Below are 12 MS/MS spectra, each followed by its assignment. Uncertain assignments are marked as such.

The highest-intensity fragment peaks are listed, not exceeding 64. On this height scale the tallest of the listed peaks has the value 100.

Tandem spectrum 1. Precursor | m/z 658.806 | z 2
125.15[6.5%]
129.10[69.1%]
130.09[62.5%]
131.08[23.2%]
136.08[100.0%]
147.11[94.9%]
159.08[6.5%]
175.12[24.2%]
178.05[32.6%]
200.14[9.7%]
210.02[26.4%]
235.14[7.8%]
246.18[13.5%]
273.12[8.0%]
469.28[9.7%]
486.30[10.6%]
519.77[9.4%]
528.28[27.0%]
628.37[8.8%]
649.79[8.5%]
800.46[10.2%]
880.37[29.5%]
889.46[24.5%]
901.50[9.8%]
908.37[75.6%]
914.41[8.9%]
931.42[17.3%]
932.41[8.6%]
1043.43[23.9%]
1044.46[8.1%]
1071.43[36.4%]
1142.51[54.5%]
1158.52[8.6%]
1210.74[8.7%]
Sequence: GTNIQENEYVK plus a sodium ion in place of a proton (+21.982 Da), site not determined (fairly high, 90%)
Protein match: Protein pelota homolog (PELO, Q9BRX2); Position in protein: 85-95
Peak identities: 129.10: y1-H2O | 130.09: y1-NH3 | 131.08: a2 | 136.08: immonium Y | 147.11: y1 | 159.08: b2 | 246.18: y2 | 273.12: b3 | 880.37: a8 | 908.37: b8 | 931.42: y7 | 1071.43: b9 | 1158.52: y9

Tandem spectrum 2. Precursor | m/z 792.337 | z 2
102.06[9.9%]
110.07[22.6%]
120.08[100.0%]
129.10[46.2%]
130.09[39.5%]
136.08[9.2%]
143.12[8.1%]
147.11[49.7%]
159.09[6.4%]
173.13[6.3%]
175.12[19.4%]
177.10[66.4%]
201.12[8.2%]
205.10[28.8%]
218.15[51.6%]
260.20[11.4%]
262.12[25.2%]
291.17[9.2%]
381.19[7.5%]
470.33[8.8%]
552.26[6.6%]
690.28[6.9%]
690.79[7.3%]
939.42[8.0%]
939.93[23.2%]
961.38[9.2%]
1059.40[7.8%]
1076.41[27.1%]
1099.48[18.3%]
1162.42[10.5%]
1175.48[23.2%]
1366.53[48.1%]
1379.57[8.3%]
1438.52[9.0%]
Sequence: GFGFVDFNSEEDAK + a sodium ion in place of a proton (+21.982 Da) (site open) (fairly high, 90%)
Protein match: Nucleolin (NCL, P19338); Position in protein: 611-624
Peak identities: 102.06: immonium E | 120.08: immonium F | 129.10: y1-H2O | 130.09: y1-NH3 | 147.11: y1 | 177.10: a2 | 201.12: y2-NH3 | 205.10: b2 | 218.15: y2 | 262.12: b3 | 690.28: y12++ | 690.79: y12++ M+1 | 1076.41: y9 | 1175.48: y10 | 1366.53: b12 | 1379.57: y12

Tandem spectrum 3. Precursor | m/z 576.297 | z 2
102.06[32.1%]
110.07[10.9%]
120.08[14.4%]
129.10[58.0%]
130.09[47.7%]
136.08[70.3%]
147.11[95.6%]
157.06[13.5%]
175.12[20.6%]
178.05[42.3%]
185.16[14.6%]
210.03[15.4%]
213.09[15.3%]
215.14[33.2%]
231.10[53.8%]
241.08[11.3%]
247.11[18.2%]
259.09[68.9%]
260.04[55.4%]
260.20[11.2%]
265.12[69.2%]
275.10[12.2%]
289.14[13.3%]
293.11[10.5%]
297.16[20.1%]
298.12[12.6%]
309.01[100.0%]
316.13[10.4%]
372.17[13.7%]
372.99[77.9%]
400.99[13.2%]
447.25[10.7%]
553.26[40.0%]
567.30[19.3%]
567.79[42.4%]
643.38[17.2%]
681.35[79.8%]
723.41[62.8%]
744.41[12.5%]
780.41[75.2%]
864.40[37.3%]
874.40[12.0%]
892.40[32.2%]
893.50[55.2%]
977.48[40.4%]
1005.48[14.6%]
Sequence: EELVAEQAIK + a sodium ion in place of a proton (+21.982 Da) (site open) (medium, 80%) or EELVAEQALK, carrying a sodium ion in place of a proton (+21.982 Da) at an undetermined site (very low, 10%)
I/L variants: identical fragment masses.
Peak identities (first sequence): 102.06: a1 | 129.10: y1-H2O | 130.09: y1-NH3 | 147.11: y1 | 231.10: a2 | 241.08: b2-H2O | 259.09: b2 | 260.20: y2 | 372.17: b3 | 447.25: y8++ | 567.30: precursor-H2O++ | 681.35: y6 | 780.41: y7 | 864.40: a8 | 892.40: b8 | 893.50: y8 | 977.48: a9 | 1005.48: b9

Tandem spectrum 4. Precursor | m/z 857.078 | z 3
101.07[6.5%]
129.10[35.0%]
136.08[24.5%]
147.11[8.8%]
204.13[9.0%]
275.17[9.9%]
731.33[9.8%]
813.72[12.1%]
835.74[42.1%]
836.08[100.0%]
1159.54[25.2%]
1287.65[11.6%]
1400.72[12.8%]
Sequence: SRAEAESM(ox)YQIKYEELQSLAGK plus a sodium ion in place of a proton (+21.982 Da), site not determined (low, 40%)
Peak identities: 101.07: immonium Q | 129.10: y1-H2O | 136.08: immonium Y | 147.11: y1 | 204.13: y2 | 275.17: y3 | 731.33: b7 | 1159.54: y10 | 1287.65: y11 | 1400.72: y12

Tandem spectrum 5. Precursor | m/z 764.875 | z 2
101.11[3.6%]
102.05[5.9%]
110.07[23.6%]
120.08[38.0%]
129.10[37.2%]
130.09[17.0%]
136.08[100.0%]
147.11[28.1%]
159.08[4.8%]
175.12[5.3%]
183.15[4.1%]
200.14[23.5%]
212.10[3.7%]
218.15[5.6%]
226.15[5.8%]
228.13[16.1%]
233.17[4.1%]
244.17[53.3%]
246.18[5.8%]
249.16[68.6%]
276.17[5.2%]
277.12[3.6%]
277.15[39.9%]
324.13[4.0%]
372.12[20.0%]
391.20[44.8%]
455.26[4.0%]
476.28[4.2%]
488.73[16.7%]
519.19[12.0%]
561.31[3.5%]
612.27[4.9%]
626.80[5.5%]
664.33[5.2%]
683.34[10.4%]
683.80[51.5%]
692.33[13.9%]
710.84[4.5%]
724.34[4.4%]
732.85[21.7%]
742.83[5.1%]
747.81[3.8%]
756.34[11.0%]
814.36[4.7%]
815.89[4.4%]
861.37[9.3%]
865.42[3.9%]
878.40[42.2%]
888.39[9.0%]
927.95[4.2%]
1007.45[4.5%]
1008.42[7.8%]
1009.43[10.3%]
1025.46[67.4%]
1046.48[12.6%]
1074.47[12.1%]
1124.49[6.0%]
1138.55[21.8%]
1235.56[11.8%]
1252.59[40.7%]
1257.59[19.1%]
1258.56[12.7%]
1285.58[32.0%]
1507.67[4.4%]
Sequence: YLNIFGESQPNPK and a sodium ion in place of a proton (+21.982 Da), position not fixed by the fragments (fairly high, 90%)
Protein match: Electrogenic aspartate/glutamate antiporter SLC25A13, mitochondrial (SLC25A13, Q9UJS0); Position in protein: 44-56
Peak identities: 101.11: immonium K | 120.08: immonium F | 129.10: y1-H2O | 130.09: y1-NH3 | 136.08: immonium Y | 147.11: y1 | 200.14: int(LN-CO) | 212.10: int(PN) | 226.15: y2-H2O | 228.13: int(LN) | 244.17: y2 | 249.16: a2 | 277.15: b2 | 391.20: b3 | 455.26: y4 | 626.80: y11++ | 683.34: y12++ | 861.37: y8-NH3 | 878.40: y8 | 1007.45: y9-H2O | 1025.46: y9 | 1138.55: y10 | 1235.56: y11-NH3 | 1252.59: y11 | 1257.59: a11 | 1285.58: b11

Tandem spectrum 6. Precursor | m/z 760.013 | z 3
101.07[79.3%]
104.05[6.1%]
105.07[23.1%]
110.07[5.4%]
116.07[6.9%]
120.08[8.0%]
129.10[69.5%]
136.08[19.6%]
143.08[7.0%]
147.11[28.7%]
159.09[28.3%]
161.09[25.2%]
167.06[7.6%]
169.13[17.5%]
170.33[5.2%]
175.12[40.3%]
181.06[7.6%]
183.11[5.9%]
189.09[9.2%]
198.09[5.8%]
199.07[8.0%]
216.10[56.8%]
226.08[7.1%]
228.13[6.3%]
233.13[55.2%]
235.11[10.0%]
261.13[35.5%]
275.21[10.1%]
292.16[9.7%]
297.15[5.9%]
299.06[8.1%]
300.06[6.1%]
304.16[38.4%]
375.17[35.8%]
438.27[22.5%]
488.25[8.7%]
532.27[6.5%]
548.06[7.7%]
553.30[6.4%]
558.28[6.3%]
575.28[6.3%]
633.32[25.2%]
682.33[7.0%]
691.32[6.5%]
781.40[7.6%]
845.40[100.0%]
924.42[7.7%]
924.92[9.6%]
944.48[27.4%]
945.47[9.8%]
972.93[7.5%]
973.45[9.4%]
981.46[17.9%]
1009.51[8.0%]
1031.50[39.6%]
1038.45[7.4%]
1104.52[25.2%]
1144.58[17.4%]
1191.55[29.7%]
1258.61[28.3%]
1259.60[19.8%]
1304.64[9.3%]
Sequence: TSQNSELNNMQDLVEDYKK, carrying a sodium ion in place of a proton (+21.982 Da) at an undetermined site (fairly high, 90%)
Protein match: Keratin, type II cytoskeletal 2 epidermal (KRT2, P35908); Position in protein: 248-266
Peak identities: 101.07: immonium Q | 104.05: immonium M | 129.10: y1-H2O | 136.08: immonium Y | 147.11: y1 | 161.09: a2 | 189.09: b2 | 275.21: y2 | 438.27: y3 | 553.30: y4 | 682.33: y5 | 781.40: y6 | 924.42: y15++ | 924.92: y15++ M+1 | 972.93: y16-NH3++ | 981.46: y16++ | 1031.50: y8

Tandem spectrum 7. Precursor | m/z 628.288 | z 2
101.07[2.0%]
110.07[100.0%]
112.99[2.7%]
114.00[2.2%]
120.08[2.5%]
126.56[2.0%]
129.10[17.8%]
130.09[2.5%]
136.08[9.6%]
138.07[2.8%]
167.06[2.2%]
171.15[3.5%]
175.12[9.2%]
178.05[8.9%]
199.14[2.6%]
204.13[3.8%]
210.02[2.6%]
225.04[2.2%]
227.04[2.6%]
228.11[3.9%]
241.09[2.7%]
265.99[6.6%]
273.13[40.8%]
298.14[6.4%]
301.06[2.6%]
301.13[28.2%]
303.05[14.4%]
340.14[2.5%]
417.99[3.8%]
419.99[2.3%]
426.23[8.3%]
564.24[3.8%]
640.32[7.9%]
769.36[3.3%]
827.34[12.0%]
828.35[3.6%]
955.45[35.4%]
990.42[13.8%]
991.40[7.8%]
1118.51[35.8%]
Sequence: HYWEVDVTGK plus a sodium ion in place of a proton (+21.982 Da), site not determined (fairly high, 90%)
Protein match: E3 ubiquitin-protein ligase TRIM21 (TRIM21, P19474); Position in protein: 342-351
Peak identities: 110.07: immonium H | 129.10: y1-H2O | 130.09: y1-NH3 | 136.08: immonium Y | 204.13: y2 | 273.13: a2 | 301.13: b2 | 640.32: y6 | 769.36: y7 | 955.45: y8 | 1118.51: y9

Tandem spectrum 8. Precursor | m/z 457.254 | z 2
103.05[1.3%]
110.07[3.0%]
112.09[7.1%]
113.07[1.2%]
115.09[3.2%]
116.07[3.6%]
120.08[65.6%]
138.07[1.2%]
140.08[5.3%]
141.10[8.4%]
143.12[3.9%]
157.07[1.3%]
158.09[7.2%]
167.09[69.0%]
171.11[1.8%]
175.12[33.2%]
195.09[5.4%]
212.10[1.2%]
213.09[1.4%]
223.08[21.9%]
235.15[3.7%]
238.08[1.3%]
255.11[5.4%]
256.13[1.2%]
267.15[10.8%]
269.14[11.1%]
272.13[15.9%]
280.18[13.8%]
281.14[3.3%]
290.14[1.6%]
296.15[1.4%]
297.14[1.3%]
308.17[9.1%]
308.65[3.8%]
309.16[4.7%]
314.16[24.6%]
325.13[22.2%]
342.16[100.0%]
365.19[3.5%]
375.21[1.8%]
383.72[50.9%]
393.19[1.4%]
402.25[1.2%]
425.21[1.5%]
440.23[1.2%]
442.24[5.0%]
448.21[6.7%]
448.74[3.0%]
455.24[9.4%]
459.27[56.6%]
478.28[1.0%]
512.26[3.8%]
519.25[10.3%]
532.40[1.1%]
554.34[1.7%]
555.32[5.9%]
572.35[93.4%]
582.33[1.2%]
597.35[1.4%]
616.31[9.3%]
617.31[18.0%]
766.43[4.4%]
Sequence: FH(cam)IGINR (medium, 75%) or FH(cam)LGINR (very low, 15%)
I/L variants: identical fragment masses.
Peak identities (first sequence): 110.07: immonium H | 112.09: immonium R-NH3 | 120.08: immonium F | 143.12: int(IG-CO) | 158.09: y1-NH3 | 171.11: int(IG) | 175.12: y1 | 272.13: y2-NH3 | 280.18: int(H(cam)I-CO) | 308.17: int(H(cam)I) | 314.16: a2 | 342.16: b2 | 365.19: int(H(cam)IG) | 375.21: y6-NH3++ | 383.72: y6++ | 402.25: y3 | 442.24: y4-NH3 | 448.74: precursor-NH3++ | 455.24: b3 | 459.27: y4 | 478.28: int(H(cam)IGI) | 512.26: b4 | 555.32: y5-NH3 | 572.35: y5 | 766.43: y6

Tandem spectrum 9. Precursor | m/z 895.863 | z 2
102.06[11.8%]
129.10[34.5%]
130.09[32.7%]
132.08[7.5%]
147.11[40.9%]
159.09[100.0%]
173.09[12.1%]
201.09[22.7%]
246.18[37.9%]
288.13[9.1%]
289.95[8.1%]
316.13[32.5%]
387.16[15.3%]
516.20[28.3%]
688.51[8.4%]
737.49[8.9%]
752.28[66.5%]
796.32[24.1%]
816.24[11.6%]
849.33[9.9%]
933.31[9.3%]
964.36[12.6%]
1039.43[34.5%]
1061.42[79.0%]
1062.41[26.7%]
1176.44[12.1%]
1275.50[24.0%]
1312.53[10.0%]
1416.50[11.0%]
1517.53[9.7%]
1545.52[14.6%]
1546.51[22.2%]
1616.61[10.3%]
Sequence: AEWEVDPDYC(cam)EEVK + a sodium ion in place of a proton (+21.982 Da) (site open) (fairly high, 90%)
Protein match: Extracellular serine/threonine protein kinase FAM20C (FAM20C, Q8IXL6); Position in protein: 417-430
Peak identities: 102.06: immonium E | 129.10: y1-H2O | 130.09: y1-NH3 | 147.11: y1 | 159.09: immonium W | 173.09: a2 | 201.09: b2 | 246.18: y2 | 288.13: int(EW-CO) | 316.13: int(EW) | 387.16: b3 | 516.20: b4 | 752.28: b6 | 849.33: b7 | 964.36: b8 | 1039.43: y8 | 1176.44: y9 | 1275.50: y10 | 1416.50: b11 | 1545.52: b12

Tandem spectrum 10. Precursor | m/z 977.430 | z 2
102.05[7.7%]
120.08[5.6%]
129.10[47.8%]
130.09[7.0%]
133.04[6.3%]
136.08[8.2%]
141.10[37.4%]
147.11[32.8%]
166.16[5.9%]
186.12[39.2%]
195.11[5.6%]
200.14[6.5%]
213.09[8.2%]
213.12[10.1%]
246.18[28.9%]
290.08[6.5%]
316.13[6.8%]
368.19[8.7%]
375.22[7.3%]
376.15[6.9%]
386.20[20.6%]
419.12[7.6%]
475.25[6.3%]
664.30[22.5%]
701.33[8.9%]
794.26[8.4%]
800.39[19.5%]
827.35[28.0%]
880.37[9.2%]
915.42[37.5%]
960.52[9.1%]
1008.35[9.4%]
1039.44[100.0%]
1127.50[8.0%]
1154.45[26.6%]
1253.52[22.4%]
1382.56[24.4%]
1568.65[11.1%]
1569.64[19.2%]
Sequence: KAE(cam)WEVDPDYC(cam)EEVK (very low, 35%) or (cam)-KAEWEVDPDYC(cam)EEVK (very low, 30%) or K(cam)AEWEVDPDYC(cam)EEVK (very low, 10%)
Too few site-determining ions to place the modification firmly.
Peak identities (first sequence): 102.05: immonium E | 129.10: y1-H2O | 130.09: y1-NH3 | 133.04: immonium C(cam) | 136.08: immonium Y | 147.11: y1 | 200.14: b2 | 213.09: int(DP) | 246.18: y2 | 290.08: int(C(cam)E) | 316.13: int(WE) | 368.19: b3-H2O | 375.22: y3 | 376.15: int(PDY) | 386.20: b3 | 419.12: int(C(cam)EE) | 664.30: y5 | 701.33: b5 | 794.26: int(PDYC(cam)EE) | 800.39: b6 | 827.35: y6 | 915.42: b7 | 1039.44: y8 | 1127.50: b9 | 1154.45: y9 | 1253.52: y10 | 1382.56: y11 | 1568.65: y12

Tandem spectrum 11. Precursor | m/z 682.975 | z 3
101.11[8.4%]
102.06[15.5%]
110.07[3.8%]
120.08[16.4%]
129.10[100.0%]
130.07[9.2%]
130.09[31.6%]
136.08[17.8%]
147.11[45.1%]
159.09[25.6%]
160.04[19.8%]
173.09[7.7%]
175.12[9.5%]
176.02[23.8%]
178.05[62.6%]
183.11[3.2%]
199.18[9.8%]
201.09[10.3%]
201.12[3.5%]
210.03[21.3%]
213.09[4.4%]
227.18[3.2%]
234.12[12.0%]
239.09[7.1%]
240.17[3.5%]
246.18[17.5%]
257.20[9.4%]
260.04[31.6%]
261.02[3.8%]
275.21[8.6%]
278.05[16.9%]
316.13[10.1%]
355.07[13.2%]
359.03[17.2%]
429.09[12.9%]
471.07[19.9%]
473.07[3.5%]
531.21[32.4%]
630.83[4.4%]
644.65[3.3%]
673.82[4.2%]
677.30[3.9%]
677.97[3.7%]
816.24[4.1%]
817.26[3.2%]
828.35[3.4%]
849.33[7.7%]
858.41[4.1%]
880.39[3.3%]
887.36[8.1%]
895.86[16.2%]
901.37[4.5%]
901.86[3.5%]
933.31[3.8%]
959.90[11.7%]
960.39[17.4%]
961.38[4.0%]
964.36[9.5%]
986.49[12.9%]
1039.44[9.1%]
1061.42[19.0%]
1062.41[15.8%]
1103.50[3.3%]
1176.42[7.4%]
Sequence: KKAEWEVDPDYC(cam)EEVK plus a sodium ion in place of a proton (+21.982 Da), site not determined (low, 40%)
Peak identities: 101.11: a1 | 102.06: immonium E | 129.10: b2++ | 130.09: y1-NH3 | 136.08: immonium Y | 147.11: y1 | 159.09: immonium W | 173.09: int(AE-CO) | 201.09: int(AE) | 213.09: int(DP) | 240.17: b2-NH3 | 246.18: y2 | 257.20: b2 | 316.13: int(EW) | 531.21: y8++ | 677.30: precursor-NH3+++ | 816.24: int(PDYC(cam)E(na)E) | 849.33: y6 | 887.36: y14-NH3++ | 895.86: y14++ | 901.37: b14++ | 959.90: y15++ | 960.39: y15++ M+1 | 964.36: y7 | 986.49: b8 | 1061.42: y8

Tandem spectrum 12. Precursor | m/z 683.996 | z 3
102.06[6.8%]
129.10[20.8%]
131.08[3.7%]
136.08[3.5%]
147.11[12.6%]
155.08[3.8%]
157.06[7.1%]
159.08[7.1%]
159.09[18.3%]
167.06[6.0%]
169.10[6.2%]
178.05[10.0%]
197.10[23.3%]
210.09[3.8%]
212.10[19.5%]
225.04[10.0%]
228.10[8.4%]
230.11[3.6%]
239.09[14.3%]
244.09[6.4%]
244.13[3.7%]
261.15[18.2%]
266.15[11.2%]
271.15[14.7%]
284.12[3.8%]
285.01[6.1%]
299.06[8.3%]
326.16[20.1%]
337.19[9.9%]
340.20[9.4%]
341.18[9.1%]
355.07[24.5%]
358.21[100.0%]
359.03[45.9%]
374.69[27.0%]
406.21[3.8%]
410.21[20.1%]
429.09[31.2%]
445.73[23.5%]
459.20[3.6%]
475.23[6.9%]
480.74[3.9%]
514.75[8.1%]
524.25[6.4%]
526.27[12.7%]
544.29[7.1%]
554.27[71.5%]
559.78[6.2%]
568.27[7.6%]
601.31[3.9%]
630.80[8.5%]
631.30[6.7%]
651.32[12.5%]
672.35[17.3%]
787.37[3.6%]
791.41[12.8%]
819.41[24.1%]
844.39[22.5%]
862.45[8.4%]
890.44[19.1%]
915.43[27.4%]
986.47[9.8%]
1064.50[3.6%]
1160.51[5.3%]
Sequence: (cam)-GRPGEPPAASSAAGDAGWPNK (medium, 70%)
Peak identities: 102.06: immonium E | 129.10: y1-H2O | 131.08: y2++ | 147.11: y1 | 155.08: int(PG) | 159.08: int(AS) | 159.09: immonium W | 169.10: int(PA) | 212.10: int(PN) | 230.11: int(AAS) | 244.09: int(AGD) | 244.13: y2-NH3 | 261.15: y2 | 266.15: int(PPA) | 271.15: b2 | 284.12: int(PGE) | 326.16: b6++ | 337.19: int(PPAA) | 340.20: y3-H2O | 341.18: y3-NH3 | 358.21: y3 | 374.69: b7++ | 410.21: b8++ | 445.73: b9++ | 526.27: y4-H2O | 544.29: y4 | 554.27: b5 | 568.27: b12++ | 601.31: y5 | 651.32: b6 | 672.35: y6 | 787.37: y7 | 791.41: a8 | 819.41: b8 | 844.39: y8 | 862.45: a9 | 890.44: b9 | 915.43: y9 | 986.47: y10 | 1064.50: b11

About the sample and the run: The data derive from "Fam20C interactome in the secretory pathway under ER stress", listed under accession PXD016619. Derived from Homo sapiens. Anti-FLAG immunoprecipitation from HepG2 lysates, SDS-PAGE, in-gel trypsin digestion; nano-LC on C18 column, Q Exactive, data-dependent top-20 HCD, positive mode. Conditions of this sample: strain: HepG2; material: cells; genotype: FLAG-tagged Fam20C overexpression; extract: anti-FLAG immunoprecipitation, in-gel digest. Proteins were proteolysed with trypsin. MS/MS on Q Exactive, fragmentation by HCD.